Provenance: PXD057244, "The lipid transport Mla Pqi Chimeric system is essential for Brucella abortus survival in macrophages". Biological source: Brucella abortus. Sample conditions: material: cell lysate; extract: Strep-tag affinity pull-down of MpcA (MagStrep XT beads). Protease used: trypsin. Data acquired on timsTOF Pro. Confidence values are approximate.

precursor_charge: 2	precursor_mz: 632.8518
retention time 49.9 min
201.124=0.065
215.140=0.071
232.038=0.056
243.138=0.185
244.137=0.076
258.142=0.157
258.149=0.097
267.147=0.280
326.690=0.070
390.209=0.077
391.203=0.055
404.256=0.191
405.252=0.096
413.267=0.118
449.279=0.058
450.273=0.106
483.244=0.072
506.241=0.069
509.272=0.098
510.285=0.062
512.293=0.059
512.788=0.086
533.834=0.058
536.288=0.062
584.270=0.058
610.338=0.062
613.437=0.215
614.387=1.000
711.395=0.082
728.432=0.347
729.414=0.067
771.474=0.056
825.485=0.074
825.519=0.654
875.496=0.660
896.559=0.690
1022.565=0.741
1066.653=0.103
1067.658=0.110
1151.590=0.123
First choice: LEFFNPLASVK
Chance of being right: 99%
Alternatives: none found
Error: +2.2 ppm
Explained intensity: 48%
Order taken from the database: P6-L7, A8-K11
Assignments:
404.256 → y4
614.387 → y6 +PL
728.432 → y7 +N
875.496 → y8 +F
1022.565 → y9 +F
1151.590 → y10 +E
243.138 → b2 +LE
390.209 → b3 +F
711.395 → y7-NH3
215.140 → a2
506.241 → internal FFNP